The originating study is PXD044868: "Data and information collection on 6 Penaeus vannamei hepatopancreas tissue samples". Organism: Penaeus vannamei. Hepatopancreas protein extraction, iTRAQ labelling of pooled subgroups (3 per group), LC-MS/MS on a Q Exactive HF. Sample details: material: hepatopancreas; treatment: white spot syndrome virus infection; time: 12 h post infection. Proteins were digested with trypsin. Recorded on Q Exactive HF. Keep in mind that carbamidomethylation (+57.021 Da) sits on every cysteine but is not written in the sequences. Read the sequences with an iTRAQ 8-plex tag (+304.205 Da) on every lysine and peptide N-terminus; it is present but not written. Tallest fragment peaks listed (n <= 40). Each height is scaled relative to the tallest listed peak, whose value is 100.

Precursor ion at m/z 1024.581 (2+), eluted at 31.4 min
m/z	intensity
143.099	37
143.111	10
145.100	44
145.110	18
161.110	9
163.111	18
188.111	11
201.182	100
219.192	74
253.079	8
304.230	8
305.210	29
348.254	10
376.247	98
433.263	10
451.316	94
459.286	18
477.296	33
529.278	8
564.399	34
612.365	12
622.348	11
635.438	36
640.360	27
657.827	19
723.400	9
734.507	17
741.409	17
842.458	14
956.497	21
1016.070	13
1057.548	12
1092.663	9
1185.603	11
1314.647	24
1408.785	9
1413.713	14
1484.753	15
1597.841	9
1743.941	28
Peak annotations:
mz,ion
451.316,y1 +K
564.399,y2 +L
635.438,y3 +A
734.507,y4 +V
1092.663,y7 +TQE
1408.785,y10 +TTN
376.247,b1 +A
477.296,b2 +T
640.360,b3 +Y
741.409,b4 +T
842.458,b5 +T
956.497,b6 +N
1057.548,b7 +T
1185.603,b8 +Q
1314.647,b9 +E
1413.713,b10 +V
1484.753,b11 +A
1597.841,b12 +L
459.286,b2-H2O
622.348,b3-H2O
723.400,b4-H2O
348.254,a1
612.365,a3
1016.070,precursor-NH3 2+
305.210,tag ion
Candidate: ATYTTNTQEVALK
Confidence in the match: 99%
Modifications: only the fixed ones
Elemental formula: C76[13C]14H150N22[15N]2O29
Theoretical neutral mass: 2047.1411 Da
Intensity explained: 60%
Backbone bonds with an ion: 12 of 12
Species: Penaeus vannamei
Residues the ladder does not order: none